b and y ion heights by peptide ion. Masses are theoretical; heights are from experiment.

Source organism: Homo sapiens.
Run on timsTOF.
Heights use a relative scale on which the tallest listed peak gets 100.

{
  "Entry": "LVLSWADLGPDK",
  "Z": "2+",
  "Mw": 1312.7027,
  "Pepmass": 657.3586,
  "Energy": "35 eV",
  "peak_list": [[359.19,72,"y3"],[413.28,97,"b4"],[416.21,78,"y4"],[529.30,43,"y5"],[644.33,73,"y6"],[670.39,40,"b6"],[715.36,62,"y7"],[901.44,49,"y8"],[988.47,100,"y9"],[1101.56,86,"y10"]]
}

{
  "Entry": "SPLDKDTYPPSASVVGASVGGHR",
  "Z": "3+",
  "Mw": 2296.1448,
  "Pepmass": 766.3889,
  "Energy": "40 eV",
  "peak_list": [[298.18,39,"b3"],[370.69,79,"y8^2"],[426.22,43,"y4"],[509.25,12,"b9^2"],[525.29,95,"y5"],[541.30,37,"b5"],[592.31,53,"y13^2"],[612.32,55,"y6"],[656.32,50,"b6"],[683.36,30,"y7"],[689.37,100,"y15^2"],[740.38,63,"y8"],[757.37,30,"b7"],[770.90,59,"y16^2"],[839.45,61,"y9"],[920.44,45,"b8"],[938.52,22,"y10"],[1000.50,84,"y20^2"],[1017.49,61,"b9"],[1025.55,60,"y11"],[1183.62,19,"y13"]]
}

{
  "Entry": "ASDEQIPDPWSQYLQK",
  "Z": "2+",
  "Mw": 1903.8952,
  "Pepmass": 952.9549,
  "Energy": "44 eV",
  "peak_list": [[388.26,45,"y3"],[403.15,38,"b4"],[531.20,46,"b5"],[551.32,32,"y4"],[644.29,85,"b6"],[741.34,74,"b7"],[766.41,63,"y6"],[953.42,93,"b9"],[1049.54,11,"y8"],[1261.62,65,"y10"],[1354.59,100,"b12"]]
}

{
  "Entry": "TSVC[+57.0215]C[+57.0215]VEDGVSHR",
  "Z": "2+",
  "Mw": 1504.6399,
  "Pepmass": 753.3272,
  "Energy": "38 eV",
  "peak_list": [[399.21,63,"y3"],[448.19,44,"b4"],[555.30,56,"y5"],[670.33,46,"y6"],[799.37,92,"y7"],[836.33,19,"b7"],[898.44,100,"y8"],[951.35,25,"b8"],[1058.47,54,"y9"],[1218.50,29,"y10"]]
}

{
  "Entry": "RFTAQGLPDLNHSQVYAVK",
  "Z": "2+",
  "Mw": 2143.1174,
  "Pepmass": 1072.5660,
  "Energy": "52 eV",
  "peak_list": [[480.28,100,"y4"],[707.41,40,"y6"],[774.43,76,"b7"],[794.44,60,"y7"],[986.51,11,"b9"],[1664.85,32,"b15"]]
}

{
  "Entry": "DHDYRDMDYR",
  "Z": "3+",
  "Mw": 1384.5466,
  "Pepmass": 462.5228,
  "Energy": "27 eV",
  "peak_list": [[338.18,66,"y2"],[344.15,92,"b5^2"],[368.12,55,"b3"],[453.21,20,"y3"],[467.18,85,"b7^2"],[509.72,100,"y7^2"],[524.69,97,"b8^2"],[567.24,82,"y8^2"],[584.25,54,"y4"],[699.28,57,"y5"]]
}

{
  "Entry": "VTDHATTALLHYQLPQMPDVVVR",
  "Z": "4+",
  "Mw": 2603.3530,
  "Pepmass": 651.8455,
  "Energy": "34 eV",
  "peak_list": [[408.23,38,"y7^2"],[472.32,85,"y4"],[524.25,35,"b5"],[587.35,27,"y5"],[662.34,62,"b12^2"],[684.40,100,"y6"],[726.37,73,"b13^2"],[815.44,83,"y7"],[910.46,36,"b9"],[943.50,51,"y8"],[1023.55,21,"b10"]]
}

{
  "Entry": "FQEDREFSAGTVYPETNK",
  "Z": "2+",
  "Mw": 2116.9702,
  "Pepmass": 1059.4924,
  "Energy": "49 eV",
  "peak_list": [[588.30,88,"y5"],[751.36,63,"y6"],[1008.50,100,"y9"],[1367.62,17,"b12"],[1530.69,48,"b13"]]
}